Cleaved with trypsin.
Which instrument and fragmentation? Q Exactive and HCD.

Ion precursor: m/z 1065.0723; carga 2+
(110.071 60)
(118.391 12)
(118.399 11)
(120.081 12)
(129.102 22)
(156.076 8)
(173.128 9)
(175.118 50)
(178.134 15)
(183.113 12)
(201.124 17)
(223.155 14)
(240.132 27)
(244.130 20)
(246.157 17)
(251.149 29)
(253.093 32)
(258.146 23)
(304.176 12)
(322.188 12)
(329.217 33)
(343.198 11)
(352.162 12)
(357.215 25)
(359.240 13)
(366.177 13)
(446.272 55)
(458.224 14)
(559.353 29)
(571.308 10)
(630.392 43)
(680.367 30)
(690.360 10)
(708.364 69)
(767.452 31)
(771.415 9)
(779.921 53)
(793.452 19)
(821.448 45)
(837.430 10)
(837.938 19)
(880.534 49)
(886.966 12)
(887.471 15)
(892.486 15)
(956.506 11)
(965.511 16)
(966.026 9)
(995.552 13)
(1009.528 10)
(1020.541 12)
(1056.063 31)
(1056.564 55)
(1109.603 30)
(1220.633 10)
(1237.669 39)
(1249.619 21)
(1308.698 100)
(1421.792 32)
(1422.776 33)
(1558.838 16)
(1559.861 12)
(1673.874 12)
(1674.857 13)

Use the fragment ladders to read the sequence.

Taking the precursor at m/z 1065.0723 with its charge of 2+, we get a neutral mass of 2128.130 Da.

The y-ion series, read from the C-terminus, with a start of 19.018 (water plus a proton):
y1 175.118: +156.100 = R
y2 246.157: +71.039 = A
y3 359.240: +113.083 = L/I
y4 446.272: +87.032 = S
y5 559.353: +113.081 = L/I
y6 630.392: +71.039 = A
y7 767.452: +137.060 = H
y8 880.534: +113.082 = L/I
y9 995.552: +115.018 = D
y10 1109.603: +114.051 = N
y11 1237.669: +128.066 = Q
y12 1308.698: +71.029 = A
y13 1421.792: +113.094 = L/I
y14 1558.838: +137.046 = H
y15 1673.874: +115.036 = D
Delta (MH+ - last y): 455.26 = a gap (residues unknown)

Stepping through the b ions from the N-terminus, beginning from a proton (1.007):
b2 201.124: +200.117 = a gap consistent with L/I + S, or T + V
b3 258.146: +57.022 = G
b4 357.215: +99.069 = V
b6 571.308: +214.093 = a gap consistent with D + V
b7 708.364: +137.056 = H
b8 821.448: +113.084 = L/I
b9 892.486: +71.038 = A
b10 1020.541: +128.055 = Q
b12 1249.619: +229.078 = a gap consistent with D + N

Given the precursor mass, the b ion at 357.215 and the y ion at 1673.874 break bonds that are 99.06 apart: V

That gives [gap 200.117]GVVDHLAQNDLHALSLAR; these steps do not settle the rest. I and L are not distinguished.

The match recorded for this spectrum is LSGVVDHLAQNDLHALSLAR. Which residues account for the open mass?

The gap of 200.117 is LS, calculated 200.116.
Calculated mass 2128.139 Da; observed 2128.130 Da.

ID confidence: high, 99%
Fragment annotation:
175.118,y1+
246.157,y2+
359.240,y3+
446.272,y4+
559.353,y5+
630.392,y6+
767.452,y7+
880.534,y8+
995.552,y9+
1109.603,y10+
1237.669,y11+
1308.698,y12+
1421.792,y13+
1558.838,y14+
779.921,y14++
1673.874,y15+
837.430,y15++
886.966,y16++
201.124,b2+
258.146,b3+
357.215,b4+
571.308,b6+
708.364,b7+
821.448,b8+
892.486,b9+
1020.541,b10+
1249.619,b12+
1220.633,y11-NH3+
771.415,y14-NH3++
956.506,y18-NH3++
183.113,b2-H2O+
240.132,b3-H2O+
690.360,b7-H2O+
173.128,a2+
329.217,a4+
680.367,a7+
793.452,a8+
1056.063,parent-H2O++
1056.564,parent-NH3++
223.155,int. HL-CO
244.130,int. SGV
251.149,int. HL
253.093,int. DH
322.188,int. HLA
343.198,int. SGVV
352.162,int. VDH
366.177,int. DHL
110.071,imm(H)
837.938,y15++ isotope
887.471,y16++ isotope